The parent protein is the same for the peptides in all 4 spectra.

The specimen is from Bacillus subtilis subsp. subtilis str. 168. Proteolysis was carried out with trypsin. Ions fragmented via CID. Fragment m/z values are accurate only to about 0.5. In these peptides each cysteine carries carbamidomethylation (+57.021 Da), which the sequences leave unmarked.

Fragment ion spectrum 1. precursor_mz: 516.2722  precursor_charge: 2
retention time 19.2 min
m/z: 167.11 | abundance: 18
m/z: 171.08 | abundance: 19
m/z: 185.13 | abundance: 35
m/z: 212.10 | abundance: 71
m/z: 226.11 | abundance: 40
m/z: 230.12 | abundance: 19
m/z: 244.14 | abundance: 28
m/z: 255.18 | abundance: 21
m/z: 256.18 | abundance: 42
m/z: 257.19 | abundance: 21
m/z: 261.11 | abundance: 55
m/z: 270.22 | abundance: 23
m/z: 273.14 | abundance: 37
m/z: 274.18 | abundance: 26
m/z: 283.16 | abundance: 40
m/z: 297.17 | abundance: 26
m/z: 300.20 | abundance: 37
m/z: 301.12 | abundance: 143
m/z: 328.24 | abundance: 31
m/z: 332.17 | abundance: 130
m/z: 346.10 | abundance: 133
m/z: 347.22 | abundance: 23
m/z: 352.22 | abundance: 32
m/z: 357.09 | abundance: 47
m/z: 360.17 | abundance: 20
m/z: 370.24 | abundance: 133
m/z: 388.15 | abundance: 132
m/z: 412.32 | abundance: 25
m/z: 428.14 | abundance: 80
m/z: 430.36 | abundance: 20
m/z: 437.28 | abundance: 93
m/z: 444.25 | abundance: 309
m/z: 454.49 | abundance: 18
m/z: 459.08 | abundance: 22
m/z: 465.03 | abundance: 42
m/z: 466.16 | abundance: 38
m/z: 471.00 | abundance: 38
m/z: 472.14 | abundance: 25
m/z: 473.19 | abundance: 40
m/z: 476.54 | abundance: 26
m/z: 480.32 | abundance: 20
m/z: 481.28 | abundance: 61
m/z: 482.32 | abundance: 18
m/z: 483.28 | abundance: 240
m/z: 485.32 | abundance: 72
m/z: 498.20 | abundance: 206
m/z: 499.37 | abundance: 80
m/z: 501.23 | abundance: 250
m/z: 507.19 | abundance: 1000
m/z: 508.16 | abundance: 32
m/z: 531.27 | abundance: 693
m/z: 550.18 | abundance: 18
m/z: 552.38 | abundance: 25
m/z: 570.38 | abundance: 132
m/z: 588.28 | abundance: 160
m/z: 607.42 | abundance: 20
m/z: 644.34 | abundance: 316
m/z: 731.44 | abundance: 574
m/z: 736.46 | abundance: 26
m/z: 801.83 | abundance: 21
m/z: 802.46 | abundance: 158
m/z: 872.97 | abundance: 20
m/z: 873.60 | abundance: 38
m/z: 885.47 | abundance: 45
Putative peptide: GTAASISPAEK
Confidence in the match: very high
Fragment assignments:
347.22	y3
444.25	y4
531.27	y5
644.34	y6
731.44	y7
802.46	y8
873.60	y9
437.28	y9²⁺
230.12	b3
301.12	b4
388.15	b5
501.23	b6
588.28	b7
885.47	b10
212.10	b3-H2O
283.16	b4-H2O
370.24	b5-H2O
483.28	b6-H2O
570.38	b7-H2O
273.14	a4
360.17	a5
507.19	p-H2O²⁺

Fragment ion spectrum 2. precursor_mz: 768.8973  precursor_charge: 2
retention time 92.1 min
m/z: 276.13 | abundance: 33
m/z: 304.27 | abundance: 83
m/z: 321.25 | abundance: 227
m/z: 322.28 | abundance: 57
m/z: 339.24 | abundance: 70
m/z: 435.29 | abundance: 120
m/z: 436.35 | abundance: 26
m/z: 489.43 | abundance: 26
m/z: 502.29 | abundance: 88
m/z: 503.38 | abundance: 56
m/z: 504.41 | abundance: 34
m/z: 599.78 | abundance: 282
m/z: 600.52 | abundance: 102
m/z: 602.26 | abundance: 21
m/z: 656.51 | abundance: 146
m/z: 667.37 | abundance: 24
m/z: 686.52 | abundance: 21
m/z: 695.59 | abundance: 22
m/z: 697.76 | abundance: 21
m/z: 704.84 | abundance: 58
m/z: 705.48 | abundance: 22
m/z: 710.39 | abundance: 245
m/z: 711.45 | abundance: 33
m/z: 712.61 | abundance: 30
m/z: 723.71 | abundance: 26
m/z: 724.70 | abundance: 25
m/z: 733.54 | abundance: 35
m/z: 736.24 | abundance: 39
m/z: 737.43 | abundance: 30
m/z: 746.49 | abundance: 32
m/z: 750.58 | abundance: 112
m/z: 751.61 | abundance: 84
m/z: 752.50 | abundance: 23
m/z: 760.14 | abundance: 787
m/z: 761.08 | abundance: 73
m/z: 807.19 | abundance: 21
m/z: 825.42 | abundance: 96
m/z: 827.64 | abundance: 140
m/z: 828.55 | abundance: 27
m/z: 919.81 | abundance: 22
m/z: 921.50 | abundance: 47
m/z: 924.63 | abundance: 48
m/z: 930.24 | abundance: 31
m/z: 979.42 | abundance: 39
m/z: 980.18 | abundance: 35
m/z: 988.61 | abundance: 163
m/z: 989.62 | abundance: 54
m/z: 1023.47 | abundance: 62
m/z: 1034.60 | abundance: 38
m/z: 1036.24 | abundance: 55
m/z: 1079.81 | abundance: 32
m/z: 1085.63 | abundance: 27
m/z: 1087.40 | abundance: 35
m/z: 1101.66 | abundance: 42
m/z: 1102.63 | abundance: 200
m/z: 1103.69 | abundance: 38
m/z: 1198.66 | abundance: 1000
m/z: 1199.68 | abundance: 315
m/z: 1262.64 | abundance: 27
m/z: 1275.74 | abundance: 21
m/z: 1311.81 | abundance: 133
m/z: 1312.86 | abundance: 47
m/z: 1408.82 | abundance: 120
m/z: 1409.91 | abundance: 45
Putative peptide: KPLPLYDCDLFR
Confidence in the match: very high
Fragment assignments:
435.29	y3
710.39	y5
825.42	y6
988.61	y7
1101.66	y8
1198.66	y9
599.78	y9²⁺
1311.81	y10
656.51	y10²⁺
1408.82	y11
339.24	b3
436.35	b4
827.64	b7
1102.63	b9
304.27	y2-H2O
321.25	b3-H2O
695.59	b6-NH3
1085.63	b9-NH3
760.14	p-H2O²⁺
711.45	y5+i
828.55	b7+i
989.62	y7+i
1103.69	b9+i
1199.68	y9+i
1312.86	y10+i
1409.91	y11+i

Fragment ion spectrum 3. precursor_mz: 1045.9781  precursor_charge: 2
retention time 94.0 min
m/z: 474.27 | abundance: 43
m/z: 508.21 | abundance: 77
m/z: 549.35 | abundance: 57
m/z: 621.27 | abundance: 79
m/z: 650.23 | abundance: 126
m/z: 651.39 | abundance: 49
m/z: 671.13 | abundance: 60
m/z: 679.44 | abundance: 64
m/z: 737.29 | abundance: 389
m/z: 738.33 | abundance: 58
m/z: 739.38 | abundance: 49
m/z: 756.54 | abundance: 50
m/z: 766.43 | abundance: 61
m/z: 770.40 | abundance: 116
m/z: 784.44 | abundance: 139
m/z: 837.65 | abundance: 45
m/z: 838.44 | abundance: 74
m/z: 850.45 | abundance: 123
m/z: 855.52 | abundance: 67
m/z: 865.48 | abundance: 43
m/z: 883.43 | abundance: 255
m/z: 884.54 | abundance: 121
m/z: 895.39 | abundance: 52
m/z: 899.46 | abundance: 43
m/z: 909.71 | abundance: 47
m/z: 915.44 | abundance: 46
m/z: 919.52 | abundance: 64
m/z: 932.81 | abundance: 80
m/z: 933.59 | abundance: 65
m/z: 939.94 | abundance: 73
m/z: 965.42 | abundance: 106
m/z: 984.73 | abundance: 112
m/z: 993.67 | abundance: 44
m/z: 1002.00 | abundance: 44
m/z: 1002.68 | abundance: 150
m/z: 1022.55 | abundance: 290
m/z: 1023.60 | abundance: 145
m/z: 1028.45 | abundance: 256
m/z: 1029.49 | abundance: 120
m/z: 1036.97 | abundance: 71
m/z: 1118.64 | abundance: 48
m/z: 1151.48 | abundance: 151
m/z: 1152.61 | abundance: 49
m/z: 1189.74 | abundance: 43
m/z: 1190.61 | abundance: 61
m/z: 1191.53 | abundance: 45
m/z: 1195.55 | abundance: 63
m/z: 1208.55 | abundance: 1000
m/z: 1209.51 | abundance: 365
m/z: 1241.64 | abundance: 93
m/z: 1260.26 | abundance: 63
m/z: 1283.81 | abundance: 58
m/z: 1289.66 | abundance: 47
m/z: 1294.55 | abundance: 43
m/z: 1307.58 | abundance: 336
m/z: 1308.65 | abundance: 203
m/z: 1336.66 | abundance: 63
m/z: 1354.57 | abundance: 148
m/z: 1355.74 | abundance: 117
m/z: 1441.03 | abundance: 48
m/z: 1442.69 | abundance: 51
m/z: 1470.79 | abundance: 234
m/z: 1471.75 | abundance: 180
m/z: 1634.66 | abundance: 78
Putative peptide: LLCAYYVGEGDISSQEMR
Confidence in the match: very high
Fragment assignments:
650.23	y5
737.29	y6
850.45	y7
965.42	y8
1022.55	y9
1151.48	y10
1208.55	y11
1307.58	y12
1470.79	y13
932.81	y16²⁺
621.27	b5
784.44	b6
883.43	b7
1241.64	b11
1354.57	b12
1190.61	y11-H2O
1289.66	y12-H2O
766.43	b6-H2O
865.48	b7-H2O
1336.66	b12-H2O
855.52	a7
1036.97	p-H2O²⁺
651.39	y5+i
738.33	y6+i
884.54	b7+i
1023.60	y9+i
1152.61	y10+i
1209.51	y11+i
1308.65	y12+i
1355.74	b12+i
1471.75	y13+i

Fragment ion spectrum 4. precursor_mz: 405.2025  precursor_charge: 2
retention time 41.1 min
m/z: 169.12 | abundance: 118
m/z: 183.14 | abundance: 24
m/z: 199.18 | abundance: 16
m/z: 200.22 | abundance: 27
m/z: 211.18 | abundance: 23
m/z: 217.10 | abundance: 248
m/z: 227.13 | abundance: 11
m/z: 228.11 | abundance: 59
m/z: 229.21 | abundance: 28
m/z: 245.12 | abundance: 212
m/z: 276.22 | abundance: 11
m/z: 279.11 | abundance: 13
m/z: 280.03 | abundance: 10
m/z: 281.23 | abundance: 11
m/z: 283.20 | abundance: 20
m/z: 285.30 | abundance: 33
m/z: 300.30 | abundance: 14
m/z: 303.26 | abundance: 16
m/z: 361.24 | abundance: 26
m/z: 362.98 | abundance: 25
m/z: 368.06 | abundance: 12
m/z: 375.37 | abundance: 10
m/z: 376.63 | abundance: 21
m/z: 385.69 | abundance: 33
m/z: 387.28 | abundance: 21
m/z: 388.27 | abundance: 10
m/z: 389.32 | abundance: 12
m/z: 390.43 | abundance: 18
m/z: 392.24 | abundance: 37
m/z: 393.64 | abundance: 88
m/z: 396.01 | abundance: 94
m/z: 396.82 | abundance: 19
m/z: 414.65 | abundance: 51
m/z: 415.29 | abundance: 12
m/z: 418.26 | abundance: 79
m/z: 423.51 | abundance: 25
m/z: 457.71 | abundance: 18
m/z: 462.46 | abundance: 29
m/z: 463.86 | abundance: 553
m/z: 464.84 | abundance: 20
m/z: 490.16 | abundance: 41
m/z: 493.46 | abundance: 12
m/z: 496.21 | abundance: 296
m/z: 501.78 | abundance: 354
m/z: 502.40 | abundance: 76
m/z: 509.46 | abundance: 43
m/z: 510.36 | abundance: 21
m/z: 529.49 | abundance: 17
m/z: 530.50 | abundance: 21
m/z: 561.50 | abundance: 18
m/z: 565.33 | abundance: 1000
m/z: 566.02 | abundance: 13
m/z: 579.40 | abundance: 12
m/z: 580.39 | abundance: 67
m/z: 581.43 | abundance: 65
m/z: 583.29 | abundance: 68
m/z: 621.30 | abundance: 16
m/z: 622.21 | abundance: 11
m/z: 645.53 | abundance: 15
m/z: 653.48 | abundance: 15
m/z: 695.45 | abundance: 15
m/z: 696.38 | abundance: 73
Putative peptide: IMFGGER
Confidence in the match: high
Fragment assignments:
361.24	y3
418.26	y4
565.33	y5
696.38	y6
245.12	b2
392.24	b3
217.10	a2
396.01	p-H2O²⁺

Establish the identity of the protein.
Surfactin synthase subunit 1 (srfAA, P27206).